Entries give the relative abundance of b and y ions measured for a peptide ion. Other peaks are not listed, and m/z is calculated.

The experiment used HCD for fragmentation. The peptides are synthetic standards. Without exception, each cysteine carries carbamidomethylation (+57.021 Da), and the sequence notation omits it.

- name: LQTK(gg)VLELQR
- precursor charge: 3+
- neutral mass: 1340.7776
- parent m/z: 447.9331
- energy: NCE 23
175.119[60] <y(1)>, 208.634[20] <y(3)^2>, 242.150[250] <b(2)>, 273.156[10] <y(4)^2>, 293.171[70] <b(4)^2>
303.178[130] <y(2)>, 329.698[200] <y(5)^2>, 342.706[100] <b(5)^2>, 343.198[70] <b(3)>, 379.232[30] <y(6)^2>
399.248[100] <b(6)^2>, 416.262[450] <y(3)>, 463.769[50] <b(7)^2>, 500.301[80] <y(7)^2>, 545.304[999] <y(4)>
550.825[579] <y(8)^2>, 584.340[20] <b(9)^2>, 585.336[100] <b(4)>, 614.854[90] <y(9)^2>, 658.388[460] <y(5)>
684.404[290] <b(5)>, 757.457[120] <y(6)>, 797.488[50] <b(6)>, 926.531[40] <b(7)>

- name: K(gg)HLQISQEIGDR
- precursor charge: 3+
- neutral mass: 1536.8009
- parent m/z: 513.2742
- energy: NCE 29
175.119[280] <y(1)>, 230.629[70] <y(4)^2>, 311.177[230] <b(4)^2>, 347.167[839] <y(3)>, 367.719[90] <b(5)^2>
380.204[160] <b(2)>, 411.235[140] <b(6)^2>, 460.251[879] <y(4)>, 475.264[80] <b(7)^2>, 493.288[140] <b(3)>
539.786[120] <b(8)^2>, 589.294[999] <y(5)>, 621.347[639] <b(4)>, 648.339[80] <y(11)^2>, 717.353[599] <y(6)>
734.431[410] <b(5)>, 804.385[549] <y(7)>, 821.463[170] <b(6)>, 917.469[80] <y(8)>, 949.521[100] <b(7)>
1078.564[110] <b(8)>

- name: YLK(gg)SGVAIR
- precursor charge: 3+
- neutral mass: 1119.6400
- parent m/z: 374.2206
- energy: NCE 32
175.119[420] <y(1)>, 180.124[20] <y(3)^2>, 277.155[130] <b(2)>, 288.203[260] <y(2)>, 359.240[999] <y(3)>
422.754[20] <y(7)^2>, 458.309[120] <y(4)>, 515.330[340] <y(5)>, 519.293[40] <b(3)>, 602.362[669] <y(6)>
606.325[20] <b(4)>, 663.346[30] <b(5)>, 844.500[20] <y(7)>

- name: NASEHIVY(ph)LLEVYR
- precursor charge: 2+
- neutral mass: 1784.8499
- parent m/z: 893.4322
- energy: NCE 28
175.119[130] <y(1)>, 186.087[100] <b(2)>, 338.182[100] <y(2)>, 437.251[210] <y(3)>, 539.221[569] <b(5)>
566.293[270] <y(4)>, 624.325[90] <y(9)^2>, 652.305[410] <b(6)>, 679.377[100] <y(5)>, 692.855[629] <y(10)^2>
751.373[260] <b(7)>, 757.376[200] <y(11)^2>, 800.892[280] <y(12)^2>, 836.411[90] <y(13)^2>, 1035.491[460] <y(7)>
1134.559[999] <y(8)>, 1247.644[629] <y(9)>, 1384.703[120] <y(10)>